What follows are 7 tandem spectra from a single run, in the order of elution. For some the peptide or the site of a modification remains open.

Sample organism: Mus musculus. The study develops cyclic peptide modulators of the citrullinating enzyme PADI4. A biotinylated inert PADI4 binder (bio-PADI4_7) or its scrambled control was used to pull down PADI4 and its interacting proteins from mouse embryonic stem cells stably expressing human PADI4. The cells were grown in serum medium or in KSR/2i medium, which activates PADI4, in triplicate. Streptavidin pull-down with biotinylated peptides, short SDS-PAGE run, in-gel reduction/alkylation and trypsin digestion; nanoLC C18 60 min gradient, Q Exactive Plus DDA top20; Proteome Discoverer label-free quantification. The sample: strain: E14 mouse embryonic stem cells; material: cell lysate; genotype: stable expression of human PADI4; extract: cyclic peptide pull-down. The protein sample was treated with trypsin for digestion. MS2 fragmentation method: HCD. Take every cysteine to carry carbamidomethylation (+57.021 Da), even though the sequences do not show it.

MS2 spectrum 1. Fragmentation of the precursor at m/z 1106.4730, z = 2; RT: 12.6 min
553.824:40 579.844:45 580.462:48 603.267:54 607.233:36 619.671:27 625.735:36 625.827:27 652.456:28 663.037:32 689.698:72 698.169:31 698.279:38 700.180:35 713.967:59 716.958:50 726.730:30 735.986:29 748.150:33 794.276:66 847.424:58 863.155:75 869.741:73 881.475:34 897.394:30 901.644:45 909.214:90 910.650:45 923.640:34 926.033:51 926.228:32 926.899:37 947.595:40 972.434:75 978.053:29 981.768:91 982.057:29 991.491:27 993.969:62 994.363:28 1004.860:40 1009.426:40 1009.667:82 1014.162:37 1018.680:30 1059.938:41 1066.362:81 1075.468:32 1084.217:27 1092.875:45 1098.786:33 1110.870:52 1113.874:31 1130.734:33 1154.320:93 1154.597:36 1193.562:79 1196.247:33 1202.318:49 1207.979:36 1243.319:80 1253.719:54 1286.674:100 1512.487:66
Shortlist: no confident match

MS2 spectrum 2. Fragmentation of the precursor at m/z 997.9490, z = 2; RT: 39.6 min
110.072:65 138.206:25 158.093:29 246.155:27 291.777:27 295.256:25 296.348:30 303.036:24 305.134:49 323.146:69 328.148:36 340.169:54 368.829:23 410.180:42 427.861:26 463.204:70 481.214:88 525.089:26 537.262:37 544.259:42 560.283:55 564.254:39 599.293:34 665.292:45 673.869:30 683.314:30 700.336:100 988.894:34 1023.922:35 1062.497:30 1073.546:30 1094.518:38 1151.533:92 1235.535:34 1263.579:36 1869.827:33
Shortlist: no confident match

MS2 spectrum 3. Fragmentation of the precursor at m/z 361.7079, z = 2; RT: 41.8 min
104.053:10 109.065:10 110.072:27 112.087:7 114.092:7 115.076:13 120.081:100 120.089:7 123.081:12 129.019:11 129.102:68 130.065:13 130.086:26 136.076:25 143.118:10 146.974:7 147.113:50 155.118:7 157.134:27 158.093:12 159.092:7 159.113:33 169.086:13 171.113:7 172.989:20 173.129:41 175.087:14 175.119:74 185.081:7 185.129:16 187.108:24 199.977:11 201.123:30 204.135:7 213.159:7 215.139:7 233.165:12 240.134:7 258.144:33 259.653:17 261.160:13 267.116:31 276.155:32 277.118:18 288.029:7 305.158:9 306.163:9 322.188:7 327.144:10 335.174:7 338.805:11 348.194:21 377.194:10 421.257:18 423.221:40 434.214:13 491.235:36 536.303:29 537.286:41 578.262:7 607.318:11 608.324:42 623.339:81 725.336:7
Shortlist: unknown

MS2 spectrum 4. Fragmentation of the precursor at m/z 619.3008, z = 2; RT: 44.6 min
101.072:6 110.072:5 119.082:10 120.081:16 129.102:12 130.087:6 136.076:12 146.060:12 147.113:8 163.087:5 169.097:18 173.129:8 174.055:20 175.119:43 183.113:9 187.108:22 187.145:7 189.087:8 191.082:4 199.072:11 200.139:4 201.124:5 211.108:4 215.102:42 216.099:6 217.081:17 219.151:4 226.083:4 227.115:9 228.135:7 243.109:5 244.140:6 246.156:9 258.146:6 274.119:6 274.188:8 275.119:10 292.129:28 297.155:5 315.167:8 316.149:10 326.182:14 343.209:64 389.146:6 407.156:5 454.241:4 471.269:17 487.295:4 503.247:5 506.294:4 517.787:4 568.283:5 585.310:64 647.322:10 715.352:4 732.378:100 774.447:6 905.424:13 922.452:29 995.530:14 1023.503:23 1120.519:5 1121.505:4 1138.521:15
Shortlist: unassigned

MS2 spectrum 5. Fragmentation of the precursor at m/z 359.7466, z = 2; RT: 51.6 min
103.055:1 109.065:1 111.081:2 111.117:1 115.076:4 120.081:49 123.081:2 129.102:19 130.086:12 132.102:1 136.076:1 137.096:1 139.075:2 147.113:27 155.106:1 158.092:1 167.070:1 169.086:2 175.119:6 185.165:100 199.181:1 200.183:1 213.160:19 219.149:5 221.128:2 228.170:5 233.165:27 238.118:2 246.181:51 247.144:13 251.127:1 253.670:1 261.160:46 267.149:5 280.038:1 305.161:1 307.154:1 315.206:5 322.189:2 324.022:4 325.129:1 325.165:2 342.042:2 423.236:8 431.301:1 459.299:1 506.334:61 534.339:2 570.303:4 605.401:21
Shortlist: unassigned

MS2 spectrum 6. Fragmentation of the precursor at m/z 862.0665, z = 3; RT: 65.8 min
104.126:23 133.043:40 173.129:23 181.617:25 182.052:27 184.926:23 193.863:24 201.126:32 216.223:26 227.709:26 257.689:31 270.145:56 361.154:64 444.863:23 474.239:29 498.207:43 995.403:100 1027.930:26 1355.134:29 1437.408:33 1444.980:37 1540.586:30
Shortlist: none found

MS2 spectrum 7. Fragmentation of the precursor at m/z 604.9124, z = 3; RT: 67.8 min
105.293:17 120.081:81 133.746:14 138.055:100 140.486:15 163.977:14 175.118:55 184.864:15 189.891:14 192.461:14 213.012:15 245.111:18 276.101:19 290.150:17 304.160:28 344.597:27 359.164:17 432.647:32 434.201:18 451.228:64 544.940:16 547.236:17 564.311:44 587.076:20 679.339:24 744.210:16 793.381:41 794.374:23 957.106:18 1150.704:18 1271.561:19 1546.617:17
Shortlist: none found